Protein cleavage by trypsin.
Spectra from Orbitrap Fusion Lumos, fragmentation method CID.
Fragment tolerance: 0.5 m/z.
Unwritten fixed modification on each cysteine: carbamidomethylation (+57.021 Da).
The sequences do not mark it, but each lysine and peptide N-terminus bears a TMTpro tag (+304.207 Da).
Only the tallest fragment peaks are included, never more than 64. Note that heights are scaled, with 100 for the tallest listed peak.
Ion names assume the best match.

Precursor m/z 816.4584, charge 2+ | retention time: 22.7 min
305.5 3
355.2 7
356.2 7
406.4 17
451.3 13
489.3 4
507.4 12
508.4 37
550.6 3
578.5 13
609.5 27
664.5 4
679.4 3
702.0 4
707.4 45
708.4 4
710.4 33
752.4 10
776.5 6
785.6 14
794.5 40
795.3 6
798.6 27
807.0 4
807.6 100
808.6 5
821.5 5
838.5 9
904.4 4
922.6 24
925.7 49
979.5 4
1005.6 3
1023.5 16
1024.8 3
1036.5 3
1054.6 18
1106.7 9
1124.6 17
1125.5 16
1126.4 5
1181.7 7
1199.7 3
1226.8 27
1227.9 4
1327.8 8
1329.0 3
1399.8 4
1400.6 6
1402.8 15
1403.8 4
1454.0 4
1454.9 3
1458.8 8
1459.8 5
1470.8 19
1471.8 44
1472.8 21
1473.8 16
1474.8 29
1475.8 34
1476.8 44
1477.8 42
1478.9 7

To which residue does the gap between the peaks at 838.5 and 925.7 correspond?
Gap 87.2: serine (S), residue mass 87.0.

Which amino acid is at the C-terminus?
It is lysine (K).

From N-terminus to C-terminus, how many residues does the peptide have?
The peptide has 10 residues.

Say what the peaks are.
* 451.3 = y1 +K
* 508.4 = y2 +G
* 609.5 = y3 +T
* 710.4 = y4 +T
* 838.5 = y5 +Q
* 925.7 = y6 +S
* 1054.6 = y7 +E
* 1226.8 = y9 +TA
* 406.4 = b1 +T
* 507.4 = b2 +T
* 578.5 = b3 +A
* 707.4 = b4 +E
* 794.5 = b5 +S
* 922.6 = b6 +Q
* 1023.5 = b7 +T
* 1124.6 = b8 +T
* 1181.7 = b9 +G
* 821.5 = y5-NH3
* 489.3 = b2-H2O
* 776.5 = b5-H2O
* 904.4 = b6-H2O
* 1005.6 = b7-H2O
* 1106.7 = b8-H2O
* 679.4 = a4
* 807.6 = parent-H2O(2+)
* 708.4 = b4 isotope
* 795.3 = b5 isotope
* 1227.9 = y9 isotope

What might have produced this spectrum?
TTAESQTTGK
Confidence: 99%

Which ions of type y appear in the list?
y1, y2, y3, y4, y5, y6, y7 and y9.

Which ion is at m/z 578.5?
m/z 578.5 represents b3, namely the first 3 residues (TTA), charge 1+.

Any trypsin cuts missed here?
Zero.